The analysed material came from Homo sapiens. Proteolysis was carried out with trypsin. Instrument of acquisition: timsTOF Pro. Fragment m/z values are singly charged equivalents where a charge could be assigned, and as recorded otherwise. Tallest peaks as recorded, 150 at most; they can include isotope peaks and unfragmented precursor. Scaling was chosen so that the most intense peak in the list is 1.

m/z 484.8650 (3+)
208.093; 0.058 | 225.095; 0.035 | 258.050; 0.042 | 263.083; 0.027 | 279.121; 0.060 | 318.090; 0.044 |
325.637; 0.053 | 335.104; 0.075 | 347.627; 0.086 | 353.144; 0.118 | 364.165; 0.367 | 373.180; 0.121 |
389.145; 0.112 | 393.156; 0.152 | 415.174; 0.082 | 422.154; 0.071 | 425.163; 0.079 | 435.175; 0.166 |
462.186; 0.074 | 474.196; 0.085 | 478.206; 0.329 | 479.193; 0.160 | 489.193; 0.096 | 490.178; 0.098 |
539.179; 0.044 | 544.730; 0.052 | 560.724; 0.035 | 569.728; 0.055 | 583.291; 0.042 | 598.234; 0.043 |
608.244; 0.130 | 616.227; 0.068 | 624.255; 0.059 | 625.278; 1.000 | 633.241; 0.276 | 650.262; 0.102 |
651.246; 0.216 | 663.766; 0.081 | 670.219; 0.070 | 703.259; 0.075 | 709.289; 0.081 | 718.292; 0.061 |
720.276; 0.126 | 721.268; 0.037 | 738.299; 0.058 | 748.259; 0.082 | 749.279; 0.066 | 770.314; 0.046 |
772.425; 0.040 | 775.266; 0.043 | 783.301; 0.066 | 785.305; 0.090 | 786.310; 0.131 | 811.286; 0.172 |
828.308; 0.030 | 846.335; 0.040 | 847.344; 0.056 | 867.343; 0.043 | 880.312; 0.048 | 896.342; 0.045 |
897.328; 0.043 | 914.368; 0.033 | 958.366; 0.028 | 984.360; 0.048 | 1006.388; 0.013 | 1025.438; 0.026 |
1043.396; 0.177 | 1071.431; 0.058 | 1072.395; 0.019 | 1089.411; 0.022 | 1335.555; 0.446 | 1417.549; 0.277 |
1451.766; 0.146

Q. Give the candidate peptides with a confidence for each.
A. QWHSEC[Carbamidomethyl]FNC[Carbamidomethyl]GK - almost certain

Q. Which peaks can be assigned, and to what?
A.
- y5, 625.278
- y3, 364.165
- y4, 478.206
- b5-17, 651.246
- b6-17, 811.286
- b3-17, 435.175
- parent-17^3+, 479.193
- y6^2+, 393.156
- y5-17, 608.244
- b5-18, 650.262
- y6, 785.305
- b9-18^2+, 616.227
- y9^2+, 569.728
- b5-18^2+, 325.637
- y8-17, 984.360
- y7-18, 896.342
- y7-17, 897.328
- y9-18^2+, 560.724
- b6, 828.308
- b8, 1089.411
- b8-17, 1072.395

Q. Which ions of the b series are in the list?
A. b6 and b8.

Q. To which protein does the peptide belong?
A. Four and a half LIM domains protein 5 (FHL5, Q5TD97), residues 244 to 254.